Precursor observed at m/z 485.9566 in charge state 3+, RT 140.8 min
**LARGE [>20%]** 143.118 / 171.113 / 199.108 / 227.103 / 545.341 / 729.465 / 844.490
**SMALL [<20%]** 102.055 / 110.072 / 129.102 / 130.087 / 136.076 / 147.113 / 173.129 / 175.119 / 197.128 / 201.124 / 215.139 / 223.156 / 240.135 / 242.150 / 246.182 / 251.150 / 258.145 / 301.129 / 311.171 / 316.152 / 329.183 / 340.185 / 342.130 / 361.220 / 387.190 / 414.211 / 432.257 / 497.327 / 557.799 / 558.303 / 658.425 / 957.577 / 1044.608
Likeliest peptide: AVAGLSLDAILAK(cm)R
Confidence in the match: fair, 75%
Precursor neutral mass: 1454.848 Da
Annotated peaks: a_2 (143.118) | b_2 (171.113) | y_4 (545.341) | y_7 (844.490) | y_6 (729.465) | y_9 (1044.608) | y_3 (432.257) | y_5 (658.425) | int. LS-CO (173.129) | y_1 (175.119) | int. LS (201.124) | y_8 (957.577) | b_3 (242.150) | int. AK(cm) (258.145) | int. SLD (316.152) | int. AGLS (329.183) | y_2 (361.220) | int. SLDA (387.190)

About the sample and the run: Species in the dataset: Caenorhabditis elegans and Homo sapiens. Digestion was done with trypsin. Acquisition: HCD on Q Exactive HF.